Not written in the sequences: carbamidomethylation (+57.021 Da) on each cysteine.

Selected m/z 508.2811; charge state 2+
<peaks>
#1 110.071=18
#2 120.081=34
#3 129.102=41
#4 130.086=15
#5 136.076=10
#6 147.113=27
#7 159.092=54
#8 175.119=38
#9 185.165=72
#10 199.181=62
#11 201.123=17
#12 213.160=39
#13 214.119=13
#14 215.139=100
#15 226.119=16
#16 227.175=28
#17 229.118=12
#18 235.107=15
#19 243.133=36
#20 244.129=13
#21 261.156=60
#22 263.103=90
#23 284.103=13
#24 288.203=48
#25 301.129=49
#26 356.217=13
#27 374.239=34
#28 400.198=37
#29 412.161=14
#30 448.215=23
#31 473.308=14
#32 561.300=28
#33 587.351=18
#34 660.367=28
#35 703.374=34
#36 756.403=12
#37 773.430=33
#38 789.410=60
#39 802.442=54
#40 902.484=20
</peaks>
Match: LEWNVINK
Estimated probability: 0.99
Elemental formula: C47H74N12O13 | Theoretical neutral mass: 1014.5498 Da | Precursor mass error: -2.1 ppm | Share of listed intensity explained: 37% | Bonds covered: 6 of 7 | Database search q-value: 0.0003
Peak annotations:
<peaks>
#1 110.071=18 ?
#2 120.081=34 ?
#3 129.102=41 y1-H2O
#4 130.086=15 y1-NH3
#5 136.076=10 ?
#6 147.113=27 y1
#7 159.092=54 imm. W
#8 175.119=38 ?
#9 185.165=72 ?
#10 199.181=62 ?
#11 201.123=17 ?
#12 213.160=39 ?
#13 214.119=13 ?
#14 215.139=100 a2
#15 226.119=16 ?
#16 227.175=28 ?
#17 229.118=12 ?
#18 235.107=15 ?
#19 243.133=36 b2
#20 244.129=13 y2-NH3
#21 261.156=60 y2
#22 263.103=90 ?
#23 284.103=13 ?
#24 288.203=48 ?
#25 301.129=49 ?
#26 356.217=13 ?
#27 374.239=34 y3
#28 400.198=37 internal WNV
#29 412.161=14 ?
#30 448.215=23 ?
#31 473.308=14 y4
#32 561.300=28 ?
#33 587.351=18 y5
#34 660.367=28 ?
#35 703.374=34 ?
#36 756.403=12 y6-NH3
#37 773.430=33 y6
#38 789.410=60 ?
#39 802.442=54 ?
#40 902.484=20 ?
</peaks>

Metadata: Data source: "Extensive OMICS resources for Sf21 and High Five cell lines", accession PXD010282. Organisms in this study: Spodoptera frugiperda and Trichoplusia ni. Conditions of this sample: strain: Sf21; material: cells; extract: tryptic peptides, high pH reversed-phase prefractionated; method: MaxQuant Andromeda peak list, HCD FTMS. The peptides result from digestion with trypsin. Processing: isotope clusters collapsed and converted to charge 1; other peaks left as measured.